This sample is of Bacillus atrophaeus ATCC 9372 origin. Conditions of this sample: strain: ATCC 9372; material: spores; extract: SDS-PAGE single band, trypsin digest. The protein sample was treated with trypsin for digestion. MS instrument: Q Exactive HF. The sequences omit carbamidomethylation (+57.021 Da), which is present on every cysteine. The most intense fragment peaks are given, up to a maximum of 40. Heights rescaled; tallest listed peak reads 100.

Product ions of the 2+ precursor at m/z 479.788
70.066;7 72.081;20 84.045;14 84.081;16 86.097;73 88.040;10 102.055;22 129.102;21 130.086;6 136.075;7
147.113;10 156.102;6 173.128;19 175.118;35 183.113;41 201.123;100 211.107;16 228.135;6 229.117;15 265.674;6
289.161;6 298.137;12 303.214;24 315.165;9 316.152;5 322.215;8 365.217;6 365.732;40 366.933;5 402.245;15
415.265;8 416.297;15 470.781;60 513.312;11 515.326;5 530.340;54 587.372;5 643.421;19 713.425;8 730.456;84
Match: EVSLNIKR (99%)
Elemental formula: C41H75N13O13; Bonds covered: 7 of 7; Precursor neutral mass: 957.561 Da
Ions assigned: 201.123 [a2], 730.456 [y6], 86.097 [Imm-L/I], 470.781 [parent-H2O^2+], 530.340 [y4], 365.732 [y6^2+], 175.118 [y1], 303.214 [y2], 102.055 [a1], 72.081 [Imm-V], 643.421 [y5], 211.107 [b2-H2O], 84.081 [Imm-K-NH3], 416.297 [y3], 229.117 [b2], 84.045 [Imm-E-H2O], 298.137 [b3-H2O], 513.312 [y4-NH3], 315.165 [int(SLN)], 322.215 [y5^2+], 713.425 [y6-NH3], 415.265 [y7^2+], 228.135 [int(LN)], 265.674 [y4^2+], 316.152 [b3]